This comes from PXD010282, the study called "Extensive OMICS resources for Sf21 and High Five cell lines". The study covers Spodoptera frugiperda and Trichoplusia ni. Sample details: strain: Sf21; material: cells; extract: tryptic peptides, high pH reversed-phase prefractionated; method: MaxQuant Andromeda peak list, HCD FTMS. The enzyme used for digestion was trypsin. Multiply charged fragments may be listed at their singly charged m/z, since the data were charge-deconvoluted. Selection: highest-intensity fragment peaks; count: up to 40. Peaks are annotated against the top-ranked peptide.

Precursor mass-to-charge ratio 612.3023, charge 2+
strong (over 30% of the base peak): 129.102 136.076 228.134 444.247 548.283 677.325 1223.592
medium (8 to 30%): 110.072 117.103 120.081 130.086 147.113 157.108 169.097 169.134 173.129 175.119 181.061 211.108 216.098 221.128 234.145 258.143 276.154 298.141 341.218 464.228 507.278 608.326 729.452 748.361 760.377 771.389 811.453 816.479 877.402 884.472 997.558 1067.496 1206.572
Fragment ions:
ion	m/z
p	1223.592
y1	175.119
y4	464.228
imm F	120.081
y1-H2O	157.108
y9	1067.496
b6	760.377
Best candidate: RPPFFDGMTR
Confidence: 90%
Chemical formula: C55H82N16O14S; Error: -1.4 ppm; Share of listed intensity explained: 16%; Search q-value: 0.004